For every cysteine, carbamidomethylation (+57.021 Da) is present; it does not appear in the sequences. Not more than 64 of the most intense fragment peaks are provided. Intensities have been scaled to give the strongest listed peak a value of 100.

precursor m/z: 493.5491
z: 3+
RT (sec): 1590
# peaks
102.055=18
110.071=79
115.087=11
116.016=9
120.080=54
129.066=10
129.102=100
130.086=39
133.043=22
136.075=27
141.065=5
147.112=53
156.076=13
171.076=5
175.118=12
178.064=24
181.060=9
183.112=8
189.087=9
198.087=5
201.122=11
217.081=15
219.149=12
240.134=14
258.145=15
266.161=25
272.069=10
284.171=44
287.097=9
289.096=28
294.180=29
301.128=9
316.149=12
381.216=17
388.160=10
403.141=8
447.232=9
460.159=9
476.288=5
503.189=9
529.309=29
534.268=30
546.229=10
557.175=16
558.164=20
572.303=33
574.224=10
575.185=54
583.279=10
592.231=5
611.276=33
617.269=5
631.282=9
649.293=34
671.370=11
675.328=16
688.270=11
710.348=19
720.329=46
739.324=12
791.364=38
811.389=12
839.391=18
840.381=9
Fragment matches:
- y1, 147.112
- y2, 284.171
- y3, 447.232
- y4, 534.268
- y5, 649.293
- y6, 720.329
- y7, 791.364
- b2, 289.096
- b3, 403.141
- b4, 460.159
- b5, 575.185
- b6, 688.270
- y1-H2O, 129.102
- y1-NH3, 130.086
- y2-H2O, 266.161
- y5-H2O, 631.282
- b2-NH3, 272.069
- b5-H2O, 557.175
- b5-NH3, 558.164
- a1, 133.043
- internal-NGD, 287.097
- internal-YH, 301.128
- internal-SYH, 388.160
- internal-DSYH, 503.189
- immonium H, 110.071
- immonium Y, 136.075
Rank 1: CQNGDIAADSYHK, almost certain, 99%
Monoisotopic mass: 1477.6256 Da | Mass error: -0.1 ppm | Intensity explained: 57% | Cleavages seen: 11 of 12 | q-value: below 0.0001 | Source protein: beta-glucosidase (MEDL_24488, A0A8S3RP85) | Neutral mass: 1477.625 Da | Residues the ladder does not order: C1-Q2

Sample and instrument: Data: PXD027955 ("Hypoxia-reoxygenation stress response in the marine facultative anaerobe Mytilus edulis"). Source species: Mytilus edulis. Conditions of this sample: material: digestive gland mitochondria; extract: phosphoprotein enrichment; treatment: hypoxia-reoxygenation (10 min anoxia, 15 min reoxygenation). Digestion enzyme: trypsin. What were the spectra measured on? Q Exactive.